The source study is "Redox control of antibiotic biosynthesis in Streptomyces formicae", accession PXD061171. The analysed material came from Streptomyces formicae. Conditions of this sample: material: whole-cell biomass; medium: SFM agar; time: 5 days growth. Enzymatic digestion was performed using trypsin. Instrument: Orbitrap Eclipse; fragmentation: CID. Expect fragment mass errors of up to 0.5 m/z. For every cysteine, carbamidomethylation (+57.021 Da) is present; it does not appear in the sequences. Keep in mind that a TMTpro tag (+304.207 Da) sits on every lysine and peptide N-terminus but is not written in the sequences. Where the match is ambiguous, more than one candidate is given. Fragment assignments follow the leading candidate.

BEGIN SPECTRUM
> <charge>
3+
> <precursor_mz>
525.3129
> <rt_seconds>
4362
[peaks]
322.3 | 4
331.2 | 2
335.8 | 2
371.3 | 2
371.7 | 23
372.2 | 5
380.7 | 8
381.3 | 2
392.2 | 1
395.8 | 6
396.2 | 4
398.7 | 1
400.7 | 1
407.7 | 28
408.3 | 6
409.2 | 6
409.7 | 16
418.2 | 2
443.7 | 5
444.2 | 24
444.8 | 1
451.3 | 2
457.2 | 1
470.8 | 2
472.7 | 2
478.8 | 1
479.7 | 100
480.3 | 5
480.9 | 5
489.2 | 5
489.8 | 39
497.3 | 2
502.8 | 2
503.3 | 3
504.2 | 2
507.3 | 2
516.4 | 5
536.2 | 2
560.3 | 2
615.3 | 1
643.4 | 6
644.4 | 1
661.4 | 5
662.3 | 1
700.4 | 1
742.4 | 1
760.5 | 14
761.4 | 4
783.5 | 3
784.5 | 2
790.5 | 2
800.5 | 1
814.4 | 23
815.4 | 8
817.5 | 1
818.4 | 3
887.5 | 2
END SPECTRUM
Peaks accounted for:
503.3 → y5
814.4 → y8 +PDV
407.7 → y8++
661.4 → b4
760.5 → b5 +V
380.7 → b5++
444.2 → b2-NH3
643.4 → b4-H2O
644.4 → b4-H2O M+1
662.3 → b4 M+1
761.4 → b5 M+1
815.4 → y8 M+1
Assignment: VGVTVPDVGTGLR, 0.90
PTMs: only the fixed ones
Calculated mass: 1572.9160 Da
Mass error: +0.6 ppm
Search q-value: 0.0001
From protein: aldehyde dehydrogenase (NAD(+)) (KY5_7872c, A0A291QM19)
Taxon: Streptomyces formicae
Observed mass: 1572.917 Da
Order not shown by the fragments: V1-T4, P6-V8, G9-R13